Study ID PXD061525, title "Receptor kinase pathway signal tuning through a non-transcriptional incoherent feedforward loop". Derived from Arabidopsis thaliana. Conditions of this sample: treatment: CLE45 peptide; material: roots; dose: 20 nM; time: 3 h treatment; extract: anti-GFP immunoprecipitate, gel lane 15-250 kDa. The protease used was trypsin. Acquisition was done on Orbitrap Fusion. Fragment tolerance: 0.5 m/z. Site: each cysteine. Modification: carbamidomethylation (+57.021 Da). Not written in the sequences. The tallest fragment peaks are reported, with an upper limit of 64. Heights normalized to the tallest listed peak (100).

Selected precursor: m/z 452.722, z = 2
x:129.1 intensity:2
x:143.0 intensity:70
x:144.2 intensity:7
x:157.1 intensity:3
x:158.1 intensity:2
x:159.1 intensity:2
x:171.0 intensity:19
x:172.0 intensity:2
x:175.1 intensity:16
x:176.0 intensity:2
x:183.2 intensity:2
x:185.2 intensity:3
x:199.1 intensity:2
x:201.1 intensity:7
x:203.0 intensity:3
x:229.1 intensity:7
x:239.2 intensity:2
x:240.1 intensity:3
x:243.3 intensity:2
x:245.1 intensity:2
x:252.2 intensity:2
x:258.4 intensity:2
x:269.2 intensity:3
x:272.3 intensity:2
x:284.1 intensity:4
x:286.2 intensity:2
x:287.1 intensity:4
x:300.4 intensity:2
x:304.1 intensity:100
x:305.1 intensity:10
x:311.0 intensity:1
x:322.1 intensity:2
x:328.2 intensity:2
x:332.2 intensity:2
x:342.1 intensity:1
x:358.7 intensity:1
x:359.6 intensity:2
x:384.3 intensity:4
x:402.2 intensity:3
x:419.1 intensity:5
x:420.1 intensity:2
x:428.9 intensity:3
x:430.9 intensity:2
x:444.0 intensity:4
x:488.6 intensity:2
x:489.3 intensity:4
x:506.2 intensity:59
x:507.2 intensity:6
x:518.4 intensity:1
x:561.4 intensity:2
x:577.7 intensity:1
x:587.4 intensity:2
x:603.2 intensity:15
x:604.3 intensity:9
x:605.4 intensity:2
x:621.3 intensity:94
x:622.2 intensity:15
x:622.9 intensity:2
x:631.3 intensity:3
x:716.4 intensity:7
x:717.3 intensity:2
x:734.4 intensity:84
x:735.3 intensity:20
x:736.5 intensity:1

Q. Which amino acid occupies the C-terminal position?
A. R, that is, arginine.

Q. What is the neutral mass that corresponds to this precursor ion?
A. It comes to 903.429 Da, via (m/z − 1.00728) × 2.

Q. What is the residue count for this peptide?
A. Length: 8 residues.

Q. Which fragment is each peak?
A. a2 (143.0) | y1-H2O (157.1) | b2 (171.0) | y1 (175.1) | b3 (284.1) | y2-H2O (286.2) | y2-NH3 (287.1) | y2 (304.1) | y3-NH3 (402.2) | y3 (419.1) | y3 iso1 (420.1) | y4-NH3 (489.3) | y4 (506.2) | y4 iso1 (507.2) | y5-H2O (603.2) | y5 (621.3) | y5 iso1 (622.2) | y6-H2O (716.4) | y6 (734.4) | y6 iso1 (735.3)

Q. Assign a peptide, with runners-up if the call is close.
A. GLLDSDER (99%)

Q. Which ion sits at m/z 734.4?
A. The identity of the m/z 734.4 peak is y6: the last 6 residues (LDSDER), charge 1+.

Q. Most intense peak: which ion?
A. m/z 304.1 represents y2, namely the last 2 residues (ER), charge 1+.

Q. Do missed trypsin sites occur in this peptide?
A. It has none.